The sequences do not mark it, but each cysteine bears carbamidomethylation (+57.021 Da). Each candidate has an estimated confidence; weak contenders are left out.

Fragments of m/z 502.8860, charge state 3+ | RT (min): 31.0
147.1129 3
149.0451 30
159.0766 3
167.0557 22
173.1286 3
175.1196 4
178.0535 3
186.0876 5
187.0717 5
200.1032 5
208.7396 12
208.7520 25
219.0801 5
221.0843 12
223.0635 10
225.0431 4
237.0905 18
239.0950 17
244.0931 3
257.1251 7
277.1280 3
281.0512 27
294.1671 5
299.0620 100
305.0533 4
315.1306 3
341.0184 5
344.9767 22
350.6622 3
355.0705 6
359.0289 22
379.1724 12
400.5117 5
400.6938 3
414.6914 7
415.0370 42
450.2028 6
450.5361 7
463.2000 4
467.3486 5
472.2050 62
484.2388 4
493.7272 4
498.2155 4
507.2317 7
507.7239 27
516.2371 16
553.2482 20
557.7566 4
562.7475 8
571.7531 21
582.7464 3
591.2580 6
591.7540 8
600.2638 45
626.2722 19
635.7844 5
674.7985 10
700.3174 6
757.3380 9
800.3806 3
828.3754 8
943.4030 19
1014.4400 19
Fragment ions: 237.0905 [y2+ +MS], 294.1671 [b2+ +RH], 553.2482 [b5+ +SGD], 277.1280 [b5++], 700.3174 [b6+ +F], 350.6622 [b6++], 757.3380 [b7+ +G], 379.1724 [b7++], 828.3754 [b8+ +A], 414.6914 [b8++], 943.4030 [b9+ +D], 472.2050 [b9++], 1014.4400 [b10+ +A], 507.7239 [b10++], 571.7531 [b11++ +Q], 600.2638 [b12++ +G], 635.7844 [b13++ +A], 219.0801 [y2-H2O+], 463.2000 [b9-H2O++], 562.7475 [b11-H2O++], 591.2580 [b12-H2O++], 591.7540 [b12-NH3++], 800.3806 [a8+], 244.0931 [internal GAD], 257.1251 [internal AQG], 315.1306 [internal DAQ]
Match: RHSGDFGADAQGAMS 99%
Modifications: none
Formula: C60H91N21O23S
Theoretical neutral mass: 1505.6317 Da
Explained intensity: 41%
Bonds covered: 10 of 14
From protein: Myoglobin (Mb, P04247)
Species: Mus musculus
Peptide ends: one end was not made by the enzyme

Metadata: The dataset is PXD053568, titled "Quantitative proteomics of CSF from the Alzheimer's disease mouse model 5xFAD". Source species: Mus musculus. Sample details: material: cerebrospinal fluid. The proteins were cleaved with trypsin. The instrument was Q Exactive HF, and the fragmentation method was HCD.